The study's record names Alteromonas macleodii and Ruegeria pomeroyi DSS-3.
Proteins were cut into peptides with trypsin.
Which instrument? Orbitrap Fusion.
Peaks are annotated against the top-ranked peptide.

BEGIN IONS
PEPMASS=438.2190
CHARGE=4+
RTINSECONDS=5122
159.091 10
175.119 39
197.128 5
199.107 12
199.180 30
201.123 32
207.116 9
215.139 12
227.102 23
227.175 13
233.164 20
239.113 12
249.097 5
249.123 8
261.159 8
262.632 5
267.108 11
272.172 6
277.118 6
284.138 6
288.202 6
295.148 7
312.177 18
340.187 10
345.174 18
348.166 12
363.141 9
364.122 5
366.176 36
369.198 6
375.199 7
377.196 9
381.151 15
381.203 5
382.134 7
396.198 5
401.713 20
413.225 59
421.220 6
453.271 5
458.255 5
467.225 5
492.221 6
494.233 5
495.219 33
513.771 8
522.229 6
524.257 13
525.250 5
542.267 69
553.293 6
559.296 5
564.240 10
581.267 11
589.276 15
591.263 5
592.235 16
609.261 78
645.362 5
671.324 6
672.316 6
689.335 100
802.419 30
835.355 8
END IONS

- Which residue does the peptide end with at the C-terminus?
  Arginine, written R.

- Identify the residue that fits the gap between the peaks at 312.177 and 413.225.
  Peak-to-peak difference 101.048; matches threonine (T), residue mass 101.048.

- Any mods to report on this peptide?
  Modifications to report: none.

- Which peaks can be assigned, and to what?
  - 175.119: y1 +R
- 312.177: y2 +H
- 413.225: y3 +T
- 207.116: y3^2
- 542.267: y4 +E
- 689.335: y5 +F
- 345.174: y5^2
- 802.419: y6 +L
- 401.713: y6^2
- 458.255: y7^2 +I
- 381.203: y9^3 +PE
- 366.176: b3 +DIH
- 495.219: b4 +E
- 609.261: b5 +N
- 835.355: b7 +PE
- 295.148: y2-NH3
- 396.198: y3-NH3
- 524.257: y4-H2O
- 262.632: y4-H2O^2
- 671.324: y5-H2O
- 513.771: y8-H2O^2
- 348.166: b3-H2O
- 592.235: b5-NH3
- 201.123: a2
- 467.225: a4
- 581.267: a5
- 199.107: internal PE-CO
- 199.180: internal IL-CO
- 227.102: internal PE
- 227.175: internal IL
- 233.164: internal LF-CO
- 239.113: internal TH
- 249.097: internal HE-H2O
- 249.123: internal FE-CO
- 261.159: internal LF
- 267.108: internal HE
- 277.118: internal FE
- 340.187: internal PEI
- 363.141: internal HEN-H2O
- 381.151: internal HEN
- 453.271: internal PEIL
- 494.233: internal IHEN

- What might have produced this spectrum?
  DIHENPEILFETHR (99%)

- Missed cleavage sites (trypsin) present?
  Zero.

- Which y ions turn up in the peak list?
  y1, y2, y3, y4, y5, y6, y7 and y9.

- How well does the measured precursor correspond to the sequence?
  Computed m/z 438.2193, giving -0.7 ppm error.